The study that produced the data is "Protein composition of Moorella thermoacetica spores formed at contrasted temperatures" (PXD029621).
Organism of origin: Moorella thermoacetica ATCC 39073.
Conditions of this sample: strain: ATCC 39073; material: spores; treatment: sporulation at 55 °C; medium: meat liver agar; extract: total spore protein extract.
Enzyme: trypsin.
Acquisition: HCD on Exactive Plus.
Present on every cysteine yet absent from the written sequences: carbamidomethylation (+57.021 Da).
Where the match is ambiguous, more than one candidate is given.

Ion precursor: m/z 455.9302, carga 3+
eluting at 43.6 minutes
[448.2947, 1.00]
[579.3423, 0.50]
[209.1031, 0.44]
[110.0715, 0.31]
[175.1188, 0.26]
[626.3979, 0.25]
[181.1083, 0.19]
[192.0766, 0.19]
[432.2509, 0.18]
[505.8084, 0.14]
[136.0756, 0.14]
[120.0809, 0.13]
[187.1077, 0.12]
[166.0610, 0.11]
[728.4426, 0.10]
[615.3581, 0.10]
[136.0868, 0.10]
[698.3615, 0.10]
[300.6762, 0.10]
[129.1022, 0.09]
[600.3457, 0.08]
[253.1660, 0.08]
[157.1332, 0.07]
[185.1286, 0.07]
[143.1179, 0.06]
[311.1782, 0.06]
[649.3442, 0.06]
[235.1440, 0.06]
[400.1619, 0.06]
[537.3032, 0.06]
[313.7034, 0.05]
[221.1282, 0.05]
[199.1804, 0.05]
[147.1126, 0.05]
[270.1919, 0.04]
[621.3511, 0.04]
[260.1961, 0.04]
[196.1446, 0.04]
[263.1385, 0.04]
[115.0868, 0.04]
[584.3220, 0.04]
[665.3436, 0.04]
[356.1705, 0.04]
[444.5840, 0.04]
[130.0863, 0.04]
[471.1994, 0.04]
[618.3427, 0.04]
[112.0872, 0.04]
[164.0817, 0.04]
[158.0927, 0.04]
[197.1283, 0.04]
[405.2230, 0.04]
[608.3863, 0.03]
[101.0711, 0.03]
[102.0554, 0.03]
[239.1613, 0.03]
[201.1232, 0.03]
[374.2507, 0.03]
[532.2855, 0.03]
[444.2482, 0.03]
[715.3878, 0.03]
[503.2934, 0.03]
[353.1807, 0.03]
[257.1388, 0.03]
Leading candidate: AHFDLRPGAIIR
Probability: 0.90
Other candidates: none
Modified residues: none | Chemical formula: C62H100N20O15 | Calculated mass: 1364.7677 Da | Bond coverage: 6 of 11 | Observed mass: 1364.769 Da | Stretches of unproven order: L5-R6, P7-I11
Peaks accounted for: 175.1188 is y1 +R, 626.3979 is y6, 313.7034 is y6²⁺, 448.2947 is y8²⁺ +LR, 505.8084 is y9²⁺ +D, 579.3423 is y10²⁺ +F, 432.2509 is y11³⁺ +H, 209.1031 is b2 +AH, 356.1705 is b3 +F, 471.1994 is b4 +D, 158.0927 is y1-NH3, 270.1919 is y2-H2O, 181.1083 is a2, 157.1332 is internal AI-CO, 185.1286 is internal AI, 400.1619 is internal HFD, 532.2855 is internal FDLR, 110.0715 is H immonium, 112.0872 is R-NH3 immonium, 120.0809 is F immonium